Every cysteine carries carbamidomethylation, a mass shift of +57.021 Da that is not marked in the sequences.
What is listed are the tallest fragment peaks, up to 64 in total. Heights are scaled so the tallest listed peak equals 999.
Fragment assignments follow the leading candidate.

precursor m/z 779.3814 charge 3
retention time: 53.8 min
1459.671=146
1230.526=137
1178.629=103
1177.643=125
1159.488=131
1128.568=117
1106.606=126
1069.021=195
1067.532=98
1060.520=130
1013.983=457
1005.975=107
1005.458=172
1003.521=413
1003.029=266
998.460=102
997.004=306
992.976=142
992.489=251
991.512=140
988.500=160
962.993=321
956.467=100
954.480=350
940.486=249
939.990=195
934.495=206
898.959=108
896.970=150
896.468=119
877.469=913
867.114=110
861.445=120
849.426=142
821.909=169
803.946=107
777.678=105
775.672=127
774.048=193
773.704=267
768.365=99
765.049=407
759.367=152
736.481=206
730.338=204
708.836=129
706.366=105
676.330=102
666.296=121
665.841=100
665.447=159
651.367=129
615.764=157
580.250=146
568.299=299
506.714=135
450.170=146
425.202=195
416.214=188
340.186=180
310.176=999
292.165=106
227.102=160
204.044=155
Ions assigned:
310.176 y2 +YK
425.202 y3 +D
651.367 y5 +LL
877.469 y7 +PE
1106.606 y9 +TK
1177.643 y10 +A
934.495 y15 2+
1003.029 y16 2+ +H
204.044 b1 +[Carbamyl]-C
450.170 b6 2+
506.714 b7 2+ +L
1159.488 b8 +F
580.250 b8 2+
1230.526 b9 +A
615.764 b9 2+
666.296 b10 2+ +T
1459.671 b11 +K
730.338 b11 2+
956.467 b15 2+
1013.983 b16 2+ +D
292.165 y2-H2O
1005.458 b16-NH3 2+
773.704 precursor-NH3 3+
227.102 internal PE
340.186 internal PEL
568.299 internal PELLD
1003.521 y16 2+ isotope
Peptide call: [Carbamyl]-CQHCNRLFATKPELLDYK (0.99)
Modified residues: carbamylation on the N-terminus | Elemental formula: C101H158N30O30S2 | Theoretical neutral mass: 2335.1202 Da | Source protein: Zinc finger MYM-type protein 4 (ZMYM4, Q5VZL5) | Protein positions: 687-704 | Protein's organism: Homo sapiens | Order not fixed by the main ion series: C4-R6, P12-E13, Y17-K18

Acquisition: Sample species: Homo sapiens. The sample: strain: U2OS; treatment: hydroxyurea; time: 24 h; extract: His10-SUMO-2 conjugate purification (denaturing). The proteins underwent trypsin digestion. The technique used to fragment the peptides was HCD.